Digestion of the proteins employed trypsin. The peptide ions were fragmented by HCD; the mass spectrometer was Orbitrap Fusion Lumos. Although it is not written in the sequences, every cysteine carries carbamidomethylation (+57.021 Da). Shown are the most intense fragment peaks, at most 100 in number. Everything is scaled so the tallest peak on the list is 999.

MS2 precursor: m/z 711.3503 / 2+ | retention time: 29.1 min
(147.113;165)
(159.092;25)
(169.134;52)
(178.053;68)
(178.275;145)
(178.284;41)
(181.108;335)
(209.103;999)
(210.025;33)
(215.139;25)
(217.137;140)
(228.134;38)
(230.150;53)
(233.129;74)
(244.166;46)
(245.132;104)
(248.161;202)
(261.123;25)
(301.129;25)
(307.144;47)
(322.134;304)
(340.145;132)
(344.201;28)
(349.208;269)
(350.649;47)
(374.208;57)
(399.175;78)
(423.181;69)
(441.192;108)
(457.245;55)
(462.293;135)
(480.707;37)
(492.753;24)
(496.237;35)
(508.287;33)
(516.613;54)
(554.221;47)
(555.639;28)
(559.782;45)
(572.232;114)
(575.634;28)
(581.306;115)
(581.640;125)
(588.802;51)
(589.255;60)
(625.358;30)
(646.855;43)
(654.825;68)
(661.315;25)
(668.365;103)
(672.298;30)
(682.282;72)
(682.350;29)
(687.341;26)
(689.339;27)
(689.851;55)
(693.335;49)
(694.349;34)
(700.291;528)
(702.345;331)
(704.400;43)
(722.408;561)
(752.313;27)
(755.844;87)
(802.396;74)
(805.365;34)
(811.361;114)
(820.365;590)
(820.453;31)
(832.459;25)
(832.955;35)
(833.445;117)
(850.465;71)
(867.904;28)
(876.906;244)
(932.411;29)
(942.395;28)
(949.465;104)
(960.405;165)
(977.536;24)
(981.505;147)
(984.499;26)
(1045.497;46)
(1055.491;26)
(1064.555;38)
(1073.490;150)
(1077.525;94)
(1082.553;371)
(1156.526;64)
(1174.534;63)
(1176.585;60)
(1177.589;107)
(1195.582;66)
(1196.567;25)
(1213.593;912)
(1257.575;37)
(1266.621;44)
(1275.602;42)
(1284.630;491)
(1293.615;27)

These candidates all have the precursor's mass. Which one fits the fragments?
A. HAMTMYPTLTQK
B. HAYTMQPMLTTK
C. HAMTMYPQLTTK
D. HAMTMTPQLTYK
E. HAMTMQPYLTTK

The answer is HAMTMQPYLTTK, option E. b and y ions matched to peaks: 12 for A, 12 for B, 19 for C, 11 for D and 22 for E.

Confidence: very strong, 99%
Peak identities: [(147.113, "y1 +K"), (248.161, "y2 +T"), (349.208, "y3 +T"), (462.293, "y4 +L"), (625.358, "y5 +Y"), (722.408, "y6 +P"), (850.465, "y7 +Q"), (981.505, "y8 +M"), (1082.553, "y9 +T"), (1213.593, "y10 +M"), (1284.630, "y11 +A"), (209.103, "b2 +HA"), (340.145, "b3 +M"), (441.192, "b4 +T"), (572.232, "b5 +M"), (700.291, "b6 +Q"), (350.649, "b6(2+)"), (399.175, "b7(2+) +P"), (960.405, "b8 +Y"), (480.707, "b8(2+)"), (1073.490, "b9 +L"), (1174.534, "b10 +T"), (230.150, "y2-18"), (704.400, "y6-18"), (832.459, "y7-18"), (833.445, "y7-17"), (1195.582, "y10-18"), (1196.567, "y10-17"), (1266.621, "y11-18"), (322.134, "b3-18"), (423.181, "b4-18"), (554.221, "b5-18"), (682.282, "b6-18"), (942.395, "b8-18"), (1156.526, "b10-18"), (1257.575, "b11-18"), (181.108, "a2"), (672.298, "a6"), (932.411, "a8"), (1045.497, "a9"), (702.345, "p-18(2+)"), (215.139, "LT internal"), (233.129, "PY-28 internal"), (261.123, "PY internal"), (374.208, "PYL internal")]